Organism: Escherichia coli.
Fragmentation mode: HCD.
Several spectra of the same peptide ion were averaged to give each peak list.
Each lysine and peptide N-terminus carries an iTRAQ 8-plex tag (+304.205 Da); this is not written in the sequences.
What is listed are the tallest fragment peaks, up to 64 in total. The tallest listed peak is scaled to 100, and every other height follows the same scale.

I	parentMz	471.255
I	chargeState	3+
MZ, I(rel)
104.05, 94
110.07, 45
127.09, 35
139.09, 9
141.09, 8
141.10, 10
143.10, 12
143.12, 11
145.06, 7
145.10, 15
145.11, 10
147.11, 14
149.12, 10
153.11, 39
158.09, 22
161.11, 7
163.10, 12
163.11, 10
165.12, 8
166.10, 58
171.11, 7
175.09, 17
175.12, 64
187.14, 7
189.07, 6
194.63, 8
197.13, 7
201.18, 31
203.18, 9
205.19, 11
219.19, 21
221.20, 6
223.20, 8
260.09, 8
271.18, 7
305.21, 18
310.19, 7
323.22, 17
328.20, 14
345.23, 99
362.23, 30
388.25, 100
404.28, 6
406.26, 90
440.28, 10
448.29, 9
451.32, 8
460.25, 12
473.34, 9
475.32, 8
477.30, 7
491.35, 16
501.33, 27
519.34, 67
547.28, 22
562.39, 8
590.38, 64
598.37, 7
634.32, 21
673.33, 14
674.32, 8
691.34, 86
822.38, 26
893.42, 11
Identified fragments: 175.12 (y1), 345.23 (y3), 460.25 (y4), 547.28 (y5), 634.32 (y6), 691.34 (y7), 822.38 (y8), 893.42 (y9), 406.26 (b1), 519.34 (b2), 590.38 (b3), 158.09 (y1-NH3), 271.18 (y2-NH3), 328.20 (y3-NH3), 673.33 (y7-H2O), 501.33 (b2-H2O), 491.35 (a2), 562.39 (a3), 143.12 (int GL-CO), 145.06 (int GS), 171.11 (int GL), 189.07 (int MG), 260.09 (int SDG), 104.05 (imm(M)), 305.21 (whole tag), 674.32 (y7-H2O M+1)
Call: TIAMGSSDGLR (high)
Chemical formula: C51[13C]7H102N17[15N]O20S
Monoisotopic mass: 1410.7444 Da
Bond coverage: 9 of 10
Protein's organism: Escherichia coli